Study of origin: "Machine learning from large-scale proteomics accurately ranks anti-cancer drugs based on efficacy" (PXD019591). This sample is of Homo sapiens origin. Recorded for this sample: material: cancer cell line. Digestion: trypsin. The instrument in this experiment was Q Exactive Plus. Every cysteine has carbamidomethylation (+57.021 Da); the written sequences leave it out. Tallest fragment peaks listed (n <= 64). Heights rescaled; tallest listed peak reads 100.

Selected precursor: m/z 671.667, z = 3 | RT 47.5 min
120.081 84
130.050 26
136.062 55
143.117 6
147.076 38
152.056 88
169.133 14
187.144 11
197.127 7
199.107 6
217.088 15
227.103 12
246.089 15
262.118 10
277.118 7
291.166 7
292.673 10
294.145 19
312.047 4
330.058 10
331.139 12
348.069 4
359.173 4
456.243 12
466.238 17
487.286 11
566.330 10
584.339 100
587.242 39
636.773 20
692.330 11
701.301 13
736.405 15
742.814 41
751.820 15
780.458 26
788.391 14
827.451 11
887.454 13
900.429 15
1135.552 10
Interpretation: FNS(ph)LPRPDPEPVPPVGSK (0.90)
Modifications: phosphorylation on S3; Theoretical neutral mass: 2011.9768 Da; Intensity explained: 37%; Cleavages seen: 5 of 17; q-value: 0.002; From protein: Pleckstrin homology domain-containing family G member 3 (PLEKHG3, A1L390); Protein positions: 757-774; Organism: Homo sapiens; Observed mass: 2011.979 Da; Order taken from the database: F1-N2, S3-E10, P11-V12, P14-V15, G16-K18
Peak assignments:
F immonium	120.081
b2	262.118
y3	291.166
y6(2+)	292.673
b3-98	331.139
internal-PRPD	466.238
y5	487.286
y6-18	566.330
y6	584.339
internal-PRPDPE	692.330
y8	780.458
y16-98(2+)	827.451
b10-98	1135.552